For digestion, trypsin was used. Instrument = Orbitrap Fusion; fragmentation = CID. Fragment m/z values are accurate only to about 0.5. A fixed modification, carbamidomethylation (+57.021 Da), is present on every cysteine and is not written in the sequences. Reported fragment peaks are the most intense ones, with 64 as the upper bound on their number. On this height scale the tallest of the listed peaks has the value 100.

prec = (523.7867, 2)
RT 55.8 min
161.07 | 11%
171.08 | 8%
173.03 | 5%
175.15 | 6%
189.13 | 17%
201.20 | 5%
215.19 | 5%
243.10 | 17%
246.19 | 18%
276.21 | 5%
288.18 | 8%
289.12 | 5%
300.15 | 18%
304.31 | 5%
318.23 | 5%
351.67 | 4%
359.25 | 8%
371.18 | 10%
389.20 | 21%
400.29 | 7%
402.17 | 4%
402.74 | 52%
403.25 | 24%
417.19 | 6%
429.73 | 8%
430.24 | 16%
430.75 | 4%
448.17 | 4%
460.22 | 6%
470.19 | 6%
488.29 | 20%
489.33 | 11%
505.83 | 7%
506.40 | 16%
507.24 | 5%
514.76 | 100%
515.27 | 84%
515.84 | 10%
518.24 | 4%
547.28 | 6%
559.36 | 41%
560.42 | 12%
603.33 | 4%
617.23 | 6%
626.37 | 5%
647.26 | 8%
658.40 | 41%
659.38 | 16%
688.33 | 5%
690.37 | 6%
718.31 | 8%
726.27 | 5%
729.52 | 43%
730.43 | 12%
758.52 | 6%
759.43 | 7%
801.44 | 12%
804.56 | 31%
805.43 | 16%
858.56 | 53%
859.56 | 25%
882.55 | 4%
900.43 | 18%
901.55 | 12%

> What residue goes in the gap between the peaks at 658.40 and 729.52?
The gap comes to 71.12. The residue that fits is alanine (A), residue mass 71.04.

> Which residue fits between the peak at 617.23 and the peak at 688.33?
Measured gap 71.10 versus residue mass 71.04: a match to alanine (A).

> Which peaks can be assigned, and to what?
parent-H2O^2 = 514.76 | y8 = 858.56 | y7 = 729.52 | y5 = 559.36 | y6 = 658.40 | y8 iso1 = 859.56 | b4 = 389.20 | b5 = 488.29 | b9 = 900.43 | y2 = 246.19 | b3-H2O = 300.15 | b2 = 189.13 | y6 iso1 = 659.38 | y4 = 430.24 | y5 iso1 = 560.42 | b9 iso1 = 901.55 | b8 = 801.44 | y7 iso1 = 730.43 | a2 = 161.07 | b4-H2O = 371.18 | b2-H2O = 171.08 | y3 = 359.25 | b6 = 617.23 | a5 = 460.22 | b5-H2O = 470.19 | b7 = 688.33 | b3 = 318.23 | b9-H2O = 882.55

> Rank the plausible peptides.
STEAVEALVK
ID confidence: 0.99

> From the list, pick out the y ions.
y2, y3, y4, y5, y6, y7 and y8.

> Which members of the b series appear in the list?
b2, b3, b4, b5, b6, b7, b8 and b9.